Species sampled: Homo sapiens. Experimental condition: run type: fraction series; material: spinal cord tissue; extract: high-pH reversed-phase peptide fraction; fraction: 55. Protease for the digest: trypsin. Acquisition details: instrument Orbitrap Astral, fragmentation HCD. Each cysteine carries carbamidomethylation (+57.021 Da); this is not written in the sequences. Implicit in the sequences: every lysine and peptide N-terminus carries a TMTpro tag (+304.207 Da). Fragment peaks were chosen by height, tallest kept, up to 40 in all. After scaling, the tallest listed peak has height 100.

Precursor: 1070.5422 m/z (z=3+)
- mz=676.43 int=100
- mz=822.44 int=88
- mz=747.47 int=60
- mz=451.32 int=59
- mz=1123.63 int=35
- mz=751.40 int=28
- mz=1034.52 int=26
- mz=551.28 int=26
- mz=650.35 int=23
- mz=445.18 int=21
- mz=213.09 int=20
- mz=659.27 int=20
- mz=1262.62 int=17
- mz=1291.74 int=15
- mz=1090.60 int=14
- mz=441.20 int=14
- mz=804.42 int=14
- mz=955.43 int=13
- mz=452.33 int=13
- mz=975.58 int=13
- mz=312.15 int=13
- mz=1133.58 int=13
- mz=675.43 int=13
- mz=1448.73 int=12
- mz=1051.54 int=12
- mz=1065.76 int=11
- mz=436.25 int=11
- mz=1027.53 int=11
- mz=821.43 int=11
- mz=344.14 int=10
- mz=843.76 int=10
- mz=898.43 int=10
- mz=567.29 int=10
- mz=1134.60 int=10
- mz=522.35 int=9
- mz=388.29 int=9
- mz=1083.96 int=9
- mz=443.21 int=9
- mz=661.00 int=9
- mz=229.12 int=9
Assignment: MDVTAPDVEVSQPSMEVDVEAPGAK [confident]
Formula: C125[13C]14H227N29[15N]4O48S2
Theoretical neutral mass: 3208.6129 Da
Error: -2.5 ppm
Share of listed intensity explained: 75%
Bond coverage: 15 of 24
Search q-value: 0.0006
Measured neutral mass: 3208.605 Da
Residues whose order the peaks leave open: P6-D7, V10-S11, Q12-V17, V19-E20, P22-G23
Fragment ions: 213.09 (int(PD)), 229.12 (int(VE)), 312.15 (int(PDV)), 436.25 (b1), 441.20 (int(PDVE)), 443.21 (int(DVEV)), 445.18 (int(PSME)), 451.32 (y1), 522.35 (y2), 551.28 (b2), 650.35 (b3), 659.27 (int(PSMEVD)), 676.43 (y4), 747.47 (y5), 751.40 (b4), 804.42 (b5-H2O), 822.44 (b5), 975.58 (y7), 1034.52 (b7), 1090.60 (y8), 1133.58 (b8), 1262.62 (b9), 1448.73 (b11)